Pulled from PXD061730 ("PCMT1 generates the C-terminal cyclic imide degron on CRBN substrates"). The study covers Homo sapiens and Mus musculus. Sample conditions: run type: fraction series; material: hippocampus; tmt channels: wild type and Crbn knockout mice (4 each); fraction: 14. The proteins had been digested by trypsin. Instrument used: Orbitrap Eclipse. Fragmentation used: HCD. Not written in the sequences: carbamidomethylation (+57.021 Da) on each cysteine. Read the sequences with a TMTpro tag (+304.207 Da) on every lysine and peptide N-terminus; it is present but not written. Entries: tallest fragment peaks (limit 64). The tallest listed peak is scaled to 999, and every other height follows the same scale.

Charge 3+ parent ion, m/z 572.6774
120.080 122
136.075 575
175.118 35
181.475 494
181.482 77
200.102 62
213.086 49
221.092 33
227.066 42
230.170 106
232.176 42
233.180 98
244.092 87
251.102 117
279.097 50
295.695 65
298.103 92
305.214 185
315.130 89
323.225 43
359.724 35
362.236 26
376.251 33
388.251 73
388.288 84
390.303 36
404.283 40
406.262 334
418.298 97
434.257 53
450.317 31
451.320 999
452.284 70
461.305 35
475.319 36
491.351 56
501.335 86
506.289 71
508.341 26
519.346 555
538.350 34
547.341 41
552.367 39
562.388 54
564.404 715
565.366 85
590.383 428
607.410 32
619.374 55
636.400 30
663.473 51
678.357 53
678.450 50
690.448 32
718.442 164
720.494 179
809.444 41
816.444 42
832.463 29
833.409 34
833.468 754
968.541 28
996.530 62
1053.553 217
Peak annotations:
mz,ion
451.320,y1 +K
564.404,y2 +L
663.473,y3 +V
720.494,y4 +G
406.262,b1 +T
519.346,b2 +I
590.383,b3 +A
718.442,b4 +Q
833.468,b5 +D
996.530,b6 +Y
1053.553,b7 +G
501.335,b2-H2O
816.444,b5-NH3
491.351,a2
562.388,a3
690.448,a4
968.541,a6
200.102,AQ internal
221.092,YG internal
244.092,QD internal
251.102,DY-CO internal
279.097,DY internal
315.130,AQD internal
136.075,imm Y
305.214,tag ion
Top hit: TIAQDYGVLK
How sure: 99%
Mods: only the fixed ones; Calculated monoisotopic mass: 1715.0115 Da; Mass error: -0.6 ppm; Matched intensity: 70%; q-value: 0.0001